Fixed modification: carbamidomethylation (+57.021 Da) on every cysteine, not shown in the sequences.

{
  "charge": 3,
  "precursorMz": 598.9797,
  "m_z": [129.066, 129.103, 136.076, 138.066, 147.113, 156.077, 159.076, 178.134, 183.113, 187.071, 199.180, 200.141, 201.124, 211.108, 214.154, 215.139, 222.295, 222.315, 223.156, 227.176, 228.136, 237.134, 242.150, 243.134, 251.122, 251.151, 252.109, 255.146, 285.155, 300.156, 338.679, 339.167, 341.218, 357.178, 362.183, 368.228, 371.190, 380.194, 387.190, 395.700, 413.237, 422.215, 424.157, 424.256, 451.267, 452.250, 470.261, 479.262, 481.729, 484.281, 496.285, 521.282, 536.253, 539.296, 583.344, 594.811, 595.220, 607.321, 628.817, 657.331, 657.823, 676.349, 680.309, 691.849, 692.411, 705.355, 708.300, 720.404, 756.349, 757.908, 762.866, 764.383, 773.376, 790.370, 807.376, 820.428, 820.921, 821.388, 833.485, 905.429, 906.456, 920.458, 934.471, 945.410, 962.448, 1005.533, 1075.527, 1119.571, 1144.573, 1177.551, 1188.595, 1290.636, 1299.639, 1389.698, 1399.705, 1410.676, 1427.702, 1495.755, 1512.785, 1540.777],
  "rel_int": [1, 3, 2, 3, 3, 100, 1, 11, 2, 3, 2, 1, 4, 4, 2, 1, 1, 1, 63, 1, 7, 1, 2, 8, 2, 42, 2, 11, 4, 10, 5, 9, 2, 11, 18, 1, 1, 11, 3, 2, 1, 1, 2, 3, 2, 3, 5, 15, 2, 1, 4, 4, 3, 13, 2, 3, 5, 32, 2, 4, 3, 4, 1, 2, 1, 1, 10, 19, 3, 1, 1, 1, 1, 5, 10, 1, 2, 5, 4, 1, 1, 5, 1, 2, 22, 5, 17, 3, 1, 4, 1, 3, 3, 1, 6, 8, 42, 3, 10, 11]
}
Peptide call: HIEVQLLGDNHGNIVH (0.99)
Modified residues: none
Formula: C78H123N25O24
Theoretical neutral mass: 1793.9173 Da
Mass error: -0.0 ppm
Backbone bonds with an ion: 14 of 15
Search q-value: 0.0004
Taxon: Sordaria macrospora
Observed mass: 1793.917 Da
Specificity: one end was not made by the enzyme
Peak identities: 156.077 y1, 255.146 y2, 368.228 y3, 539.296 y5, 676.349 y6, 338.679 y6(2+), 395.700 y7(2+), 905.429 y8, 962.448 y9, 481.729 y9(2+), 1075.527 y10, 1188.595 y11, 594.811 y11(2+), 251.151 b2, 380.194 b3, 479.262 b4, 607.321 b5, 720.404 b6, 833.485 b7, 1005.533 b9, 1119.571 b10, 628.817 b11(2+), 657.331 b12(2+), 1427.702 b13, 1540.777 b14, 820.428 b15(2+), 138.066 y1-H2O, 237.134 y2-H2O, 773.376 y7-NH3, 387.190 y7-NH3(2+), 945.410 y9-NH3, 1299.639 y12-NH3, 764.383 y14-NH3(2+), 820.921 y15-NH3(2+), 362.183 b3-H2O, 1410.676 b13-NH3, 705.355 b13-H2O(2+), 223.156 a2, 451.267 a4, 692.411 a6, 1399.705 a13, 1512.785 a14, 199.180 LL-CO internal, 200.141 VQ-CO internal, 214.154 QL-CO internal, 215.139 IE-CO internal, 227.176 LL internal, 228.136 VQ internal, 242.150 QL internal, 243.134 IE internal, 252.109 NH internal, 285.155 GNI internal, 339.167 EVQ-H2O internal, 341.218 VQL internal, 357.178 EVQ internal, 422.215 HGNI internal, 424.157 GDNH internal, 470.261 IEVQ internal

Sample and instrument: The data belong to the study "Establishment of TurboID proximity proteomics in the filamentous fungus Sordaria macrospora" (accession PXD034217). The sample derives from Sordaria macrospora. Sample conditions: material: mycelium; medium: Sordaria Westergaard's medium with 50 nM biotin and 40 mg/L arginine; time: 4 days growth; treatment: biotin boost 10 µM, 30 min; extract: biotin affinity purification (Strep-Tactin). Peptides were generated by digestion with trypsin. The instrument in this experiment was Q Exactive HF. Multiply charged fragments may be listed at their singly charged m/z, since the data were charge-deconvoluted.